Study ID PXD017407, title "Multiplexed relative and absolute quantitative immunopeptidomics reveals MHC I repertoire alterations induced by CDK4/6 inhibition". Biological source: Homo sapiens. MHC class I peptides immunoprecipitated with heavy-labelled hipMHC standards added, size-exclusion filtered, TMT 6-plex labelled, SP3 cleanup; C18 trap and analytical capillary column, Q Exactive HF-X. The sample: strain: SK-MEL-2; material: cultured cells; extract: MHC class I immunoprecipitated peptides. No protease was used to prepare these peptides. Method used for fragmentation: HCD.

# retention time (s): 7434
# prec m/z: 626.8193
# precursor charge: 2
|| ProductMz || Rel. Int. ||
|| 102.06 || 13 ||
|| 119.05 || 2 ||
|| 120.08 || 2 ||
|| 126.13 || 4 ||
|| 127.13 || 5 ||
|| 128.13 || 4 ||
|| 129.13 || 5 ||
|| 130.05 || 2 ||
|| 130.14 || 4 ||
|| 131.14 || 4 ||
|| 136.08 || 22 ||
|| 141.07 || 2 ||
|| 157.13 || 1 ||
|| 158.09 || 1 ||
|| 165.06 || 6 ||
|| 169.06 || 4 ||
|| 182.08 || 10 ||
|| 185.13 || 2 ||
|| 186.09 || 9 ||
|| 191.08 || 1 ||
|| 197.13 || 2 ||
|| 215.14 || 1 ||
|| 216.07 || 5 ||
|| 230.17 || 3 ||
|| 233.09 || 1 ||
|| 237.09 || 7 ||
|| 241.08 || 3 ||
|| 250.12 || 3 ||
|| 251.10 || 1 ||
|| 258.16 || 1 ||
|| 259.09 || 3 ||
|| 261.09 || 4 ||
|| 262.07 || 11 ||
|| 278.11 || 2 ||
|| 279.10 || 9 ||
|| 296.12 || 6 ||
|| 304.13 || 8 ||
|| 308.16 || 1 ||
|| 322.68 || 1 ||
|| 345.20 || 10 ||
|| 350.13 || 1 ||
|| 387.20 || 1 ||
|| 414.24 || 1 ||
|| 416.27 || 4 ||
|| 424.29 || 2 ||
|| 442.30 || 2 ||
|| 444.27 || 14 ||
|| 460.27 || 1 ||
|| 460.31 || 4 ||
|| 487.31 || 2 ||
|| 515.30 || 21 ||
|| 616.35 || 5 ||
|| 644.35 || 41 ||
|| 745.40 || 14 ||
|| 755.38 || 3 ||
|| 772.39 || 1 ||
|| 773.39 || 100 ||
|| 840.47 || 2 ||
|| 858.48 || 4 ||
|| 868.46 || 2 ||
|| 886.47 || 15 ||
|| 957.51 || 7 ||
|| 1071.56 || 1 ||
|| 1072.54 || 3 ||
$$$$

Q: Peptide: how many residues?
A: The peptide has 11 residues.

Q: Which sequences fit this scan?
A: LKCVEAEIANY
Conf.: 95%

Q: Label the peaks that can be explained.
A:
m/z 773.39: b(7)
m/z 644.35: b(6)
m/z 136.08: Y immonium
m/z 886.47: b(8)
m/z 745.40: a(7)
m/z 444.27: b(4)
m/z 102.06: E immonium
m/z 182.08: y(1)
m/z 345.20: b(3)
m/z 279.10: y(2)-NH3
m/z 186.09: AN internal
m/z 957.51: b(9)
m/z 296.12: y(2)
m/z 616.35: a(6)
m/z 416.27: a(4)
m/z 858.48: a(8)
m/z 755.38: b(7)-H2O
m/z 185.13: IA internal
m/z 278.11: y(2)-H2O
m/z 868.46: b(8)-H2O
m/z 322.68: b(6) 2+
m/z 157.13: IA-CO internal
m/z 350.13: y(3)-NH3
m/z 387.20: b(7) 2+
m/z 1071.56: b(10)
m/z 158.09: AN-CO internal

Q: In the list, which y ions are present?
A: y1 and y2.

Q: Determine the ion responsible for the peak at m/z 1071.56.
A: m/z 1071.56 is identified as b(10), representing the first 10 residues (LKCVEAEIAN), charge 1+.